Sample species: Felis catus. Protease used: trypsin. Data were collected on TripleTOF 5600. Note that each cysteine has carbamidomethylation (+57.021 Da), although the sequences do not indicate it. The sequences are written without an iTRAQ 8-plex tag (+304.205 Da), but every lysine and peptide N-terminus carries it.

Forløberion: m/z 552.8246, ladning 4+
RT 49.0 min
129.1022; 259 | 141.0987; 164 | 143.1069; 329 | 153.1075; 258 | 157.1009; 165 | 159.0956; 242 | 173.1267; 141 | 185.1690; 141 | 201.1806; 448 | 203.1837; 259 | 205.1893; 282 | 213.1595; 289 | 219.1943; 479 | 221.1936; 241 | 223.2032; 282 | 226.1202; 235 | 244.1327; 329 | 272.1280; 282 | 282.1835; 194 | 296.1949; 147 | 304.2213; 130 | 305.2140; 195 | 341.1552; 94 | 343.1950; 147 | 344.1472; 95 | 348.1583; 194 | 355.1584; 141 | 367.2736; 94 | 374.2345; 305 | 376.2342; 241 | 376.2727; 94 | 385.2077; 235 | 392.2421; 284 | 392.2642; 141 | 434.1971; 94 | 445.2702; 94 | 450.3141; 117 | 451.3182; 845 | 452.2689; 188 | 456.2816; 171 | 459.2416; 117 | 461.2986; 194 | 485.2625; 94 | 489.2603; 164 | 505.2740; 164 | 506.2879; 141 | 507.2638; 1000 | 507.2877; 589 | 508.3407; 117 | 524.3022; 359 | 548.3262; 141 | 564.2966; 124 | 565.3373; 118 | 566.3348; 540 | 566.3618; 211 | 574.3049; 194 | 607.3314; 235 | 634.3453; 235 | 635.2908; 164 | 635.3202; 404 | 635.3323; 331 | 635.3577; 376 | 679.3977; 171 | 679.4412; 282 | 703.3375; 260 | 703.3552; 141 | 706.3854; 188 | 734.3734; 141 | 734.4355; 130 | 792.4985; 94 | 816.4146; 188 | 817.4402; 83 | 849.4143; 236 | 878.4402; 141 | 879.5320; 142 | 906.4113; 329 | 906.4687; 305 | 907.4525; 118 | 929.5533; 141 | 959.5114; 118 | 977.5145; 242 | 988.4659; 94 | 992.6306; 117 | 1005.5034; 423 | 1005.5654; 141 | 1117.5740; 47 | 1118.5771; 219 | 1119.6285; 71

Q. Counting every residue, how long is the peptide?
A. 15 residues long.

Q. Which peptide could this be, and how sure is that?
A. SDQVNGVLVLSLLDK [90%]

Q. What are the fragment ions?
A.
mz,ion
392.2421,b1
451.3182,y1
489.2603,b2-H2O
507.2638,b2
548.3262,prec-H2O++++
566.3348,y2
607.3314,a3
635.3323,b3
679.4412,y3
792.4985,y4
879.5320,y5
992.6306,y6

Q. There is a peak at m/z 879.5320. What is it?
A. Ion y5 is the peak at m/z 879.5320: the last 5 residues (SLLDK), charge 1+.

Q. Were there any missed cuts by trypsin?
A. None present.